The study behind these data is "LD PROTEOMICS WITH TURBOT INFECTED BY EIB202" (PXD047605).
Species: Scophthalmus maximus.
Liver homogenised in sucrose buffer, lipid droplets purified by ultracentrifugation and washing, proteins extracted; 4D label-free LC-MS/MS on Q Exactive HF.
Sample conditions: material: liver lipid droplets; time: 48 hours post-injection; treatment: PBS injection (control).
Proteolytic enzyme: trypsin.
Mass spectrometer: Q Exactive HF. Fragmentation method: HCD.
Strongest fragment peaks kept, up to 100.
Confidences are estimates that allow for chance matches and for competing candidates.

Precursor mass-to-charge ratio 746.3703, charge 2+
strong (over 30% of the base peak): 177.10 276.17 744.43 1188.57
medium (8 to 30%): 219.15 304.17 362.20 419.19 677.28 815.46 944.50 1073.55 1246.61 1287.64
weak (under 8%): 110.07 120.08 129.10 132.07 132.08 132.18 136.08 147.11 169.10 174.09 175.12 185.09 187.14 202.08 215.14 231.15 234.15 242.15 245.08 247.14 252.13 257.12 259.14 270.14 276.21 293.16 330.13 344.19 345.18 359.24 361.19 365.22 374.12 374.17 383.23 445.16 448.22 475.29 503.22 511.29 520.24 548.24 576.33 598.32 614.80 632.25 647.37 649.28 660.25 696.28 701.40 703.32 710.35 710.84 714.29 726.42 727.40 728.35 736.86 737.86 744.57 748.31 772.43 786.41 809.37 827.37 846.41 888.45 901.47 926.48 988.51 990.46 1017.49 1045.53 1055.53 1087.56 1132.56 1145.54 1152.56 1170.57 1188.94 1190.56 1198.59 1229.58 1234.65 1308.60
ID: (cam)-FVDEEAPATIQSK
How sure: 85%
Other possibilities: anything else (15%)
Modified residues: carbamidomethylation on the N-terminus
Calculated mass: 1490.7253 Da
Error: +0.5 ppm
Explained intensity: 79%
Backbone bonds with an ion: 12 of 12
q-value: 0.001
Neutral mass: 1490.726 Da
Stretches of unproven order: none
Fragment ions: 147.11 is y1, 234.15 is y2, 362.20 is y3, 475.29 is y4, 576.33 is y5, 647.37 is y6, 744.43 is y7, 815.46 is y8, 944.50 is y9, 1073.55 is y10, 1188.57 is y11, 1287.64 is y12, 304.17 is b2, 419.19 is b3, 548.24 is b4, 677.28 is b5, 748.31 is b6, 129.10 is y1-H2O, 344.19 is y3-H2O, 345.18 is y3-NH3, 726.42 is y7-H2O, 727.40 is y7-NH3, 1055.53 is y10-H2O, 1170.57 is y11-H2O, 177.10 is a1, 276.17 is a2, 520.24 is a4, 649.28 is a5, 737.86 is precursor-NH3²⁺, 169.10 is int. AP, 187.14 is int. TI-CO, 215.14 is int. TI, 242.15 is int. IQ, 245.08 is int. DE, 252.13 is int. PAT-H2O, 270.14 is int. PAT, 330.13 is int. EEA, 374.12 is int. DEE, 383.23 is int. PATI, 445.16 is int. DEEA, 511.29 is int. PATIQ, 598.32 is int. PATIQS, 120.08 is imm(F)